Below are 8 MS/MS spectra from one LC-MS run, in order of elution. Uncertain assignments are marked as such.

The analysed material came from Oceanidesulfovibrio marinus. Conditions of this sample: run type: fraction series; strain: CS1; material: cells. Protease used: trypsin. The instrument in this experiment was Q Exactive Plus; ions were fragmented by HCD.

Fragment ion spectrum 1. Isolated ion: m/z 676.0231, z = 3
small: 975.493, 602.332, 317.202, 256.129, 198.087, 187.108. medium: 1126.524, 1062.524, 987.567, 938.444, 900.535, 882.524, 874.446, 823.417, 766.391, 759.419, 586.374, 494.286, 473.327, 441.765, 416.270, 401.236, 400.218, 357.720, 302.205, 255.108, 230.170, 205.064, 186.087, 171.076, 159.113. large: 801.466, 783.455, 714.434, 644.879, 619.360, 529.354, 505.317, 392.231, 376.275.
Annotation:
376.275	y1
801.466	b6
619.360	y3
783.455	b6-18
529.354	b3
714.434	b5
505.317	y2
586.374	b4
900.535	b7
759.419	y5-64
230.170	intact tag
416.270	b2
823.417	y5
1062.524	y8-64
1126.524	y8
882.524	b7-18
874.446	y6-64
938.444	y6
186.087	int(GQ)
987.567	b8
159.113	int(SV-28)
766.391	y4
205.064	int(GM(+15.99))
602.332	y3-17
187.108	int(SV)
975.493	y7-64
317.202	b1
First choice: (+229.16)-SVLGQSVSTDGM(+15.99)NEK(+229.16)
Estimated confidence: 99%

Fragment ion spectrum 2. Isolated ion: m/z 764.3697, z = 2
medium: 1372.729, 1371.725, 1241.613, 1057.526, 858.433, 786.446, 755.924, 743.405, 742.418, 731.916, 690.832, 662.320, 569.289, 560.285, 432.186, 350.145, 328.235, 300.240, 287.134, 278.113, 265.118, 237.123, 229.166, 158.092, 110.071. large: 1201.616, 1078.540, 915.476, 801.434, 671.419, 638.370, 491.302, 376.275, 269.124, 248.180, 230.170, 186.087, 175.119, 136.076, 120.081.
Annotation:
376.275	y1
120.081	imm. F
269.124	b3-18
638.370	y3
136.076	imm. Y
230.170	intact tag
491.302	y2
915.476	y5
186.087	b2
1078.540	y6
801.434	y4
158.092	a2
287.134	b3
432.186	b4-18
1241.613	y7
237.123	int(TY-28)
278.113	int(YN)
265.118	int(TY)
First choice: NATYYNYFDK(+229.16)
Estimated confidence: 99%

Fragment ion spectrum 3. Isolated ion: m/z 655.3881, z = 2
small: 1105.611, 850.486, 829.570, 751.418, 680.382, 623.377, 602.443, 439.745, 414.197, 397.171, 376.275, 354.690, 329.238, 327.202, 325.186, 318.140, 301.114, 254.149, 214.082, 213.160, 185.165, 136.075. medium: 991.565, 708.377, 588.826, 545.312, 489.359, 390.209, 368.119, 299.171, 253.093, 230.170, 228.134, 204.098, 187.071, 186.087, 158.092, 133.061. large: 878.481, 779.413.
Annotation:
368.119	b3
253.093	b2
230.170	intact tag
489.359	y2
376.275	y1
602.443	y3
829.570	y5
First choice: DHDINLILK(+229.16)
Estimated confidence: 90%

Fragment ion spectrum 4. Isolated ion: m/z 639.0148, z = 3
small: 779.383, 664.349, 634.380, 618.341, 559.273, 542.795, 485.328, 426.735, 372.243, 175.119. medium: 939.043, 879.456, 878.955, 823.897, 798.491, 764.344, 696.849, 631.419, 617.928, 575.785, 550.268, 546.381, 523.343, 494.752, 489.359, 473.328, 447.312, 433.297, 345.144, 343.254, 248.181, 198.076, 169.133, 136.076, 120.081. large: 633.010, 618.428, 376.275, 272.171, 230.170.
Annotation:
230.170	intact tag
376.275	y1
633.010	prec-18^3
120.081	imm. F
523.343	y2
550.268	y7-18^2
798.491	b6
485.328	b3
634.380	y3-18
372.243	b2
559.273	y7^2
First choice: (+229.16)-AAILAEEQGIEFK(+229.16) plus a calcium ion in place of two protons (+37.947 Da), site not determined
Estimated confidence: 40%

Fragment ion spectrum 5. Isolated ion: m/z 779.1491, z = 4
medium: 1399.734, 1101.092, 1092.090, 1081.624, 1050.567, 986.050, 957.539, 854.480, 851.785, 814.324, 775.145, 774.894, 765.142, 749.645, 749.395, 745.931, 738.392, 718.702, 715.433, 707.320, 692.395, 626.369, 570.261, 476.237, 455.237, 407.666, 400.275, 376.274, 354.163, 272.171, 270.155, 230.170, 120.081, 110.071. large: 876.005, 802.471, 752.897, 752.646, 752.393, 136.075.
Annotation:
876.005	b14^2
136.075	imm. Y
802.471	b13^2
110.071	imm. H
854.480	b6
120.081	imm. F
272.171	y2
230.170	intact tag
407.666	y6^2
1050.567	b17^2
400.275	b2
774.894	prec-17^4
775.145	prec-17^4 isotope
1101.092	b18^2
745.931	b12^2
626.369	b4
957.539	b15^2
814.324	y6
986.050	b16^2
1092.090	b18-18^2
First choice: (+229.16)-GLPELDGLNRPVLFYGETVH(+15.99)DNC(+57.02)PR
Estimated confidence: 30%
Also possible: (+229.16)-GLPELDGLNRPVLFYGETVHDNC(+57.02)P(+15.99)R, 10%

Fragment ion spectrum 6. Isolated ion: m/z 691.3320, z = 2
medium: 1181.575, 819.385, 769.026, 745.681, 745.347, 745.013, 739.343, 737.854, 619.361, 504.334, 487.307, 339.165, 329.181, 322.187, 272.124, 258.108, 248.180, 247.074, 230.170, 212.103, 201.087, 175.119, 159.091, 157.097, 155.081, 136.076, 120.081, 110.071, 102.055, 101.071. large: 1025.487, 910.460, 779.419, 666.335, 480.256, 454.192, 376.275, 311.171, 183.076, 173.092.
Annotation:
666.335	y5
1025.487	y8
480.256	y4
454.192	b5-18
183.076	b2-18
779.419	y6
173.092	a2
910.460	y7
258.108	b3
272.124	int(GVD)
175.119	y1
339.165	b4-18
1181.575	y10
201.087	b2
322.187	y2
159.091	imm. W
157.097	int(GV)
120.081	imm. F
247.074	int(DM)
102.055	a1
First choice: EAGVDMLWGTFR
Estimated confidence: 99%

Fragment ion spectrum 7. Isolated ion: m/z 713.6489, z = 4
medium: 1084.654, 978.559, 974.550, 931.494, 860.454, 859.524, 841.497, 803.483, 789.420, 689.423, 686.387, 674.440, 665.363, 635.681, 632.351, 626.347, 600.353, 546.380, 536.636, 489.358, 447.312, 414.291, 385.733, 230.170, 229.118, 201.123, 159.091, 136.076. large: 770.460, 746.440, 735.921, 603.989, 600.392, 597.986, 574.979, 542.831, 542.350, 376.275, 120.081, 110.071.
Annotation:
770.460	y5
746.440	b5
120.081	imm. F
376.275	y1
542.350	b3
110.071	imm. H
385.733	y5^2
230.170	intact tag
841.497	y6
859.524	b6
626.347	y15^3
414.291	b2
974.550	b7
689.423	b4
978.559	y7
First choice: (+229.16)-ALQFGIDC(+57.02)NADILLVHAPPAEK(+229.16) isolated at M+1
Estimated confidence: 90%

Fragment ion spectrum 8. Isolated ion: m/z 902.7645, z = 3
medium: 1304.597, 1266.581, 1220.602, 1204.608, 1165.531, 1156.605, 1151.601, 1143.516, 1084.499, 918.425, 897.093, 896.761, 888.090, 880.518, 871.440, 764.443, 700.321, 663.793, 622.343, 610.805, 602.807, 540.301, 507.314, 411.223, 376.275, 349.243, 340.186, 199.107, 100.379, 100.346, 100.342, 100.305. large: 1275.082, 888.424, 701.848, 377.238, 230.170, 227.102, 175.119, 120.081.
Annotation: no ion series assigned
First choice: not identified